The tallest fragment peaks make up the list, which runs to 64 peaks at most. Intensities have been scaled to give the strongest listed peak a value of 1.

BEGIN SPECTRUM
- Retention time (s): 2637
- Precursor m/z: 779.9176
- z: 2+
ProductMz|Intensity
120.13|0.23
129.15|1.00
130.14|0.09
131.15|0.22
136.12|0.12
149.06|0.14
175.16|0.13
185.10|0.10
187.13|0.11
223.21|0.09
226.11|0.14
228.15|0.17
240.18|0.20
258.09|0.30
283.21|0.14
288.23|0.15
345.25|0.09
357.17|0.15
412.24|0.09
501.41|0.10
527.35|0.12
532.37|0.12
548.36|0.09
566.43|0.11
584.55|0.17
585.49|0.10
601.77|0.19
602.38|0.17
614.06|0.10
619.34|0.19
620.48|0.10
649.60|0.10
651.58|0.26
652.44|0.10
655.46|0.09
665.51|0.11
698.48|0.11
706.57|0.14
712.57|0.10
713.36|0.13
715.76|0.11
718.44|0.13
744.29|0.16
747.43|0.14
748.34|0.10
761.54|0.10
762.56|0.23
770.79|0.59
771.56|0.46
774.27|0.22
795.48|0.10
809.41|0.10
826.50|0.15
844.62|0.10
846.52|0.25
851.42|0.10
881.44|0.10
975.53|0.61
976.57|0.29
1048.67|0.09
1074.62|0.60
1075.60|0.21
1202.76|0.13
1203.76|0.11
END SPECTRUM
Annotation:
175.16 → y1 +R
288.23 → y2 +L
548.36 → y4 +ME
619.34 → y5 +A
718.44 → y6 +V
846.52 → y7 +Q
975.53 → y8 +E
1074.62 → y9 +V
1202.76 → y10 +K
651.58 → y11^2 +V
258.09 → b2 +EQ
357.17 → b3 +V
713.36 → b6 +KVE
240.18 → b2-18
566.43 → b5-18
770.79 → p-18^2
976.57 → y8 M+1
1075.60 → y9 M+1
1203.76 → y10 M+1
Putative peptide: EQVKVEQVAMELR
Estimated probability: 0.99
Modifications: none
Share of listed intensity explained: 40%
Protein: Bromodomain-containing protein 1 (BRD1, O95696)
Position in protein: 551-563
Protein's organism: Homo sapiens
Residues the ladder does not order: E1-Q2, M10-E11

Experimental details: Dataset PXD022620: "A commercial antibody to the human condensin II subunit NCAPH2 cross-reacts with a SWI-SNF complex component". The sample material stems from Homo sapiens. Sample details: extract: on-bead tryptic digest of immunoprecipitate; method: Orbitrap Fusion. The protease here was trypsin. Which fragmentation method? HCD. Fragment masses are of low resolution, good to about 0.5 m/z.